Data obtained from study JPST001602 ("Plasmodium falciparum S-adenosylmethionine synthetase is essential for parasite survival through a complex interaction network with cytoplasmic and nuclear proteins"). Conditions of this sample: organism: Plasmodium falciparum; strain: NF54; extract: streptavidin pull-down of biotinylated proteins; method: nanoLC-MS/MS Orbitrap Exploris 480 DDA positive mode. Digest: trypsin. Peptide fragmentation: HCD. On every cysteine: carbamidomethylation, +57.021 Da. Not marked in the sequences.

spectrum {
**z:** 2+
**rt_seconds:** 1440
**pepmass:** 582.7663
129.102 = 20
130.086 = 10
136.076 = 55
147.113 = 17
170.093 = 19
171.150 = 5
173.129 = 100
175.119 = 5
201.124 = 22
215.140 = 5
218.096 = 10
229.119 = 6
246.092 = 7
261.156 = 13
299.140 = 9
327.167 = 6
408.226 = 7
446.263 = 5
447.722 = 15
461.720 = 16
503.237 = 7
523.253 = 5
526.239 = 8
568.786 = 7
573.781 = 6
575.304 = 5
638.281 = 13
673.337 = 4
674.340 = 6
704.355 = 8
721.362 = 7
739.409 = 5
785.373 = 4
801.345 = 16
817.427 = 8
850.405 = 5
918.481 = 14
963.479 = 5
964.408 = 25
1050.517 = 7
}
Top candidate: SIYYDDFNK
Probability correct: 99%
PTMs: none
Chemical formula: C54H73N11O18
Mass error: +3.9 ppm
Precursor neutral mass: 1163.518 Da
Specificity: one end was not made by the enzyme
Order not shown by the fragments: S1-I2
Annotated peaks: y1-H2O 129.102, y1-NH3 130.086, Imm-Y 136.076, y1 147.113, a2 173.129, b2 201.124, y2 261.156, y3 408.226, y4 523.253, y5 638.281, y6 801.345, y7 964.408